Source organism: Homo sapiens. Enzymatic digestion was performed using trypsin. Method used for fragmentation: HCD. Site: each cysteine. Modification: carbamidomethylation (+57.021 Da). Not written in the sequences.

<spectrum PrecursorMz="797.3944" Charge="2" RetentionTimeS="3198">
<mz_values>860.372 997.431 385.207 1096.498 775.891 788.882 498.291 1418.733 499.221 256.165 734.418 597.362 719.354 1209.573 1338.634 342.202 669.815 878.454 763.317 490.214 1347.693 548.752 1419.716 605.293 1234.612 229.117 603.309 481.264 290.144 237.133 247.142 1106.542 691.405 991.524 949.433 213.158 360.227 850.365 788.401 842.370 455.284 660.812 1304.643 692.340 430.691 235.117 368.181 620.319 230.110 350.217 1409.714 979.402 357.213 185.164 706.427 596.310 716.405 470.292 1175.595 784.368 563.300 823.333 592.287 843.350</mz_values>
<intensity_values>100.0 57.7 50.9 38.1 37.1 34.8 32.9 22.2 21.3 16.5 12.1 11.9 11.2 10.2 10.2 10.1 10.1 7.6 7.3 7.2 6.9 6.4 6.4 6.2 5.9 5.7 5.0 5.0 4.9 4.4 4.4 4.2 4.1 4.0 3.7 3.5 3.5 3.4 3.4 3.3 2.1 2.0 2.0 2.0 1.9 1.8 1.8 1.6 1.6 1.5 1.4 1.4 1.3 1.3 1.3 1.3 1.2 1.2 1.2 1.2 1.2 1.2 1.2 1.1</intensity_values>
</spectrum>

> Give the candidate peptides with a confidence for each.
(+43.01)-LVEIVHPSQEEDR
How sure: confident, 99%
Not ruled out: none in contention

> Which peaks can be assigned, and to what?
- y(2), 290.14
- y(6), 763.32
- y(7), 860.37
- y(7)(2+), 430.69
- y(8), 997.43
- y(8)(2+), 499.22
- y(9), 1096.50
- y(9)(2+), 548.75
- y(10), 1209.57
- y(10)(2+), 605.29
- y(11), 1338.63
- y(11)(2+), 669.82
- y(12)(2+), 719.35
- b(2), 256.17
- b(3), 385.21
- b(4), 498.29
- b(5), 597.36
- b(6), 734.42
- b(10), 1175.60
- b(11), 1304.64
- y(7)-18, 842.37
- y(7)-17, 843.35
- y(8)-18(2+), 490.21
- y(11)-18(2+), 660.81
- b(6)-18, 716.41
- a(3), 357.21
- a(4), 470.29
- a(6), 706.43
- precursor-17(2+), 788.88
- IV-28 internal, 185.16
- IV internal, 213.16
- VE internal, 229.12
- HP internal, 235.12
- VH internal, 237.13
- VEI internal, 342.20
- IVH internal, 350.22

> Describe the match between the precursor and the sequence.
The m/z calculates to 797.3970, so the error is -3.3 ppm.